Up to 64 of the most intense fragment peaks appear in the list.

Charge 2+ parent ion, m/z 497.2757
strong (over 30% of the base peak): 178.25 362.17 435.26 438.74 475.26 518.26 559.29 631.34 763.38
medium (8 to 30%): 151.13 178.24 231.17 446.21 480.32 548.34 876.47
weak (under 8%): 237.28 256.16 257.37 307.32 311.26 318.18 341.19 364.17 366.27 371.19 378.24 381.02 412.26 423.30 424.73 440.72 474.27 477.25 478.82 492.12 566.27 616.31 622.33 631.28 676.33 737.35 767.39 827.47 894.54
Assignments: 231.17 = y2, 378.24 = y3, 435.26 = y4, 548.34 = y5, 446.21 = b4, 559.29 = b5, 616.31 = b6, 763.38 = b7, 876.47 = b8, 318.18 = int. IGF
Candidate sequences:
* AQM(+15.99)VIGFLV, probability 0.99
PTMs: oxidation on M3 | Calculated mass: 992.5365 Da | Precursor error: +0.4 ppm | Explained intensity: 32% | Bond coverage: 5 of 8 | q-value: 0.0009 | Protein: C-C chemokine receptor type 7 (CCR7, P32248) | Location: 226-234 | Taxon: Homo sapiens | Measured neutral mass: 992.537 Da | Order not shown by the fragments: A1-V4
Looks chimeric with: ALADFLPVM(+15.99) (2+, m/z 496.76): 256.16 = b3, 362.17 = y3, 371.19 = b4, 475.26 = y4, 518.26 = b5, 622.33 = y5, 631.34 = b6, 737.35 = y6, 827.47 = b8

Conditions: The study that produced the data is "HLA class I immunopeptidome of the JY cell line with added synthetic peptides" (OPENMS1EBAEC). The sample originates from Homo sapiens. Sample conditions: strain: JY cell line. The analysis was done without digesting the sample with a protease. Tandem mass spectra were obtained by CID.